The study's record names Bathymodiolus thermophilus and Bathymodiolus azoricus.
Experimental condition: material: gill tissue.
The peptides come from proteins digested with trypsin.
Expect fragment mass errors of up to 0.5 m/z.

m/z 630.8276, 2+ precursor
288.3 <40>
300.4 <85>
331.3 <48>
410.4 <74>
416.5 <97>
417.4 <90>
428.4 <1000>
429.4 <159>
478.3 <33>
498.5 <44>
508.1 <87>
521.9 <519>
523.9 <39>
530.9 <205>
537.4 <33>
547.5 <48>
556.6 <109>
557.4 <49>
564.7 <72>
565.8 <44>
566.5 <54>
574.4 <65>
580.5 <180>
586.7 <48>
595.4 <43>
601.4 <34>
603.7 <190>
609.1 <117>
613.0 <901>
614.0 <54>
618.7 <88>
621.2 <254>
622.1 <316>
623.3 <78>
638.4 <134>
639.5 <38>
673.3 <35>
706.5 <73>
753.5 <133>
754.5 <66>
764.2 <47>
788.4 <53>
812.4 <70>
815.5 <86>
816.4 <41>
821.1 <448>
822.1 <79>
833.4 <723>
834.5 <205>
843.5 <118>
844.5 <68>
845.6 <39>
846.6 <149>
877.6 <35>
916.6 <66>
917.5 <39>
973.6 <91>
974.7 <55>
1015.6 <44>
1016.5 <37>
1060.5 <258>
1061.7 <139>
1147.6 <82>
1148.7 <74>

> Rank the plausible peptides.
ISSGYDPIPPSK
Match probability: 0.99

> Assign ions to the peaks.
331.3 = y3, 428.4 = y4, 638.4 = y6, 753.5 = y7, 916.6 = y8, 973.6 = y9, 1060.5 = y10, 530.9 = y10++, 1147.6 = y11, 574.4 = y11++, 288.3 = b3, 508.1 = b5, 833.4 = b8, 410.4 = y4-H2O, 521.9 = y10-H2O++, 815.5 = b8-H2O, 622.1 = parent-H2O++, 429.4 = y4 isotope, 639.5 = y6 isotope, 754.5 = y7 isotope, 816.4 = b8-H2O isotope, 834.5 = b8 isotope, 917.5 = y8 isotope, 974.7 = y9 isotope, 1061.7 = y10 isotope, 1148.7 = y11 isotope